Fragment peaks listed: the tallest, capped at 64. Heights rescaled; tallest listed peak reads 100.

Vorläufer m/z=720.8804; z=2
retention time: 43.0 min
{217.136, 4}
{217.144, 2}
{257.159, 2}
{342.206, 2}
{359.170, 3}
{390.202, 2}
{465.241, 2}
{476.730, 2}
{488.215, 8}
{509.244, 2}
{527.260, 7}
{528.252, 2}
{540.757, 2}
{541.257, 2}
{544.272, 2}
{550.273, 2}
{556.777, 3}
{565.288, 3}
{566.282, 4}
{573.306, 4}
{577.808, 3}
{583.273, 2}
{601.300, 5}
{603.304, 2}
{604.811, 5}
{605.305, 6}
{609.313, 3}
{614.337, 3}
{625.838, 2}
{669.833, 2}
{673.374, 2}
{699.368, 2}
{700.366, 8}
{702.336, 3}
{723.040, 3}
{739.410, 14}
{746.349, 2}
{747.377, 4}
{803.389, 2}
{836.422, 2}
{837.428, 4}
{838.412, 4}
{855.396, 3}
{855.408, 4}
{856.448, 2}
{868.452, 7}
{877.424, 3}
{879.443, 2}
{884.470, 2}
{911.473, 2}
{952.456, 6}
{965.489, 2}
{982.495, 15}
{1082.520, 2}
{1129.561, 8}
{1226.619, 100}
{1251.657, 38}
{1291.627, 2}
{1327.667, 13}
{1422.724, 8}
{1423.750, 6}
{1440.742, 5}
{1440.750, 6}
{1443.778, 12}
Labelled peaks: 390.202: y3+ | 527.260: y4+ | 739.410: y6+ | 868.452: y7+ | 982.495: y8+ | 1129.561: y9+ | 565.288: y9++ | 1226.619: y10+ | 1327.667: y11+ | 573.306: b5+ | 702.336: b6+ | 257.159: y2-H2O+ | 509.244: y4-H2O+ | 556.777: y9-NH3++ | 604.811: y10-H2O++ | 605.305: y10-NH3++ | 1440.750: p+ | 342.206: int. ELV | 359.170: int. PFN | 488.215: int. PFNE | 601.300: int. PFNEL | 700.366: int. PFNELV
Best candidate: LTPFNELVHDQK
Reliability: very high
Modified residues: none
Chemical formula: C65H101N17O20
Monoisotopic mass: 1439.7409 Da
Backbone bonds with an ion: 8 of 11
Observed mass: 1439.746 Da
Order taken from the database: L7-V8, D10-K12

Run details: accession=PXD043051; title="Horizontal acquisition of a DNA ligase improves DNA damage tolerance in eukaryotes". The sample originates from Adineta vaga. The peptides come from proteins digested with trypsin. Instrument of acquisition: timsTOF Pro.